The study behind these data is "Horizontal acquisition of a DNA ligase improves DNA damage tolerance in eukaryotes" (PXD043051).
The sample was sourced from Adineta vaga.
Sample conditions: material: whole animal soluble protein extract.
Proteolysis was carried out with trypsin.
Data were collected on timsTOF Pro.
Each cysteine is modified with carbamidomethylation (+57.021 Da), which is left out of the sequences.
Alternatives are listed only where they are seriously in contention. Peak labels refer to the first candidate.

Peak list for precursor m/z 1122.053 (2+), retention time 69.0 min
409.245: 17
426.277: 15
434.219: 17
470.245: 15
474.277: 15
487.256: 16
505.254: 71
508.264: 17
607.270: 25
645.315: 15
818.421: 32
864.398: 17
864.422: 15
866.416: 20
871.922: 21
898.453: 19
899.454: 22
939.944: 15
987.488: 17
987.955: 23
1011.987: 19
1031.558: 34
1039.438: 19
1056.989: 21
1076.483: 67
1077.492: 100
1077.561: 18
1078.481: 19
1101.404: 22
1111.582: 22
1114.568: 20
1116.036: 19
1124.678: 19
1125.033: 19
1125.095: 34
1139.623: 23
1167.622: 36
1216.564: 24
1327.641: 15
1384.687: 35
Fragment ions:
mz,ion
505.254,y4
1076.483,y9
1167.622,b11
818.421,b8
607.270,y10^2+
1139.623,a11
899.454,b9-18
1056.989,y19-17^2+
864.398,y7
434.219,y3
Call: IGVTMSQTVLHPDMLDACVR, probability 90%
PTMs: only the fixed ones; Monoisotopic mass: 2242.0908 Da; Matched intensity: 33%; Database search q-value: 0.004; Measured neutral mass: 2242.091 Da; Order not fixed by the main ion series: I1-T8, V9-L10, P12-D13, M14-D16, C18-R20